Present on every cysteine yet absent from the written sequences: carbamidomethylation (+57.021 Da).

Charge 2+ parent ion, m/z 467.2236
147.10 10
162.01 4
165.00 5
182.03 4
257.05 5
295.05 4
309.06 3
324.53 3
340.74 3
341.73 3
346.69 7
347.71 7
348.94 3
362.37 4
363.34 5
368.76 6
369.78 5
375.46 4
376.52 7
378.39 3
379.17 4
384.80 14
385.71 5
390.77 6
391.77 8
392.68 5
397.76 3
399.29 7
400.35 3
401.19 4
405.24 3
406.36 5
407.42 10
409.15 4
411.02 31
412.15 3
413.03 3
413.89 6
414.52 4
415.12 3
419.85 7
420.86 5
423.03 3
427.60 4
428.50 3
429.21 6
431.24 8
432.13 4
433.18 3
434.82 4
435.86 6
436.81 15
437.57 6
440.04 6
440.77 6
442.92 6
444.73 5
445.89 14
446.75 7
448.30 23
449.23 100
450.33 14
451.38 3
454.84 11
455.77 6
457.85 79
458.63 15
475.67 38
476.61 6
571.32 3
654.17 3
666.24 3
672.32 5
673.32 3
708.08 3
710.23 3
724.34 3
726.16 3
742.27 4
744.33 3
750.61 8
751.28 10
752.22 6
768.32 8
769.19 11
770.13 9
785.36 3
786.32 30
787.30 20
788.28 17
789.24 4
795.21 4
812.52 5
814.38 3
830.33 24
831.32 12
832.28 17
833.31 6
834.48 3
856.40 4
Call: M(ox)FYEVTK (confidence 0.85) or another sequence or form (confidence 0.15)
PTMs: oxidation on M1; Molecular formula: C43H64N8O13S; Mass error: +1.4 ppm; Matched intensity: 9%; Protein match: Splicing factor 3a, subunit 3 (CHLRE_06g297750v5, A0A2K3DQQ7); Protein positions: 489-495; Organism: Chlamydomonas reinhardtii; Neutral mass: 932.433 Da
Labelled peaks: y1+ = 147.10, y6+ = 786.32, b2+ = 295.05, y6-H2O+ = 768.32, y6-H2O++ = 384.80, b6-H2O+ or y6-NH3+ = 769.19

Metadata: Taxon: Chlamydomonas reinhardtii. Experimental condition: run type: fraction series; strain: UTEX 2337 (cell wall-less); material: whole cells; extract: nuclear extract (CelLytic PN kit); method: size exclusion fractionation (BioSep-SEC-s4000), Orbitrap Fusion; fraction: 14. Digestion: trypsin. Fragment tolerance: 0.5 m/z.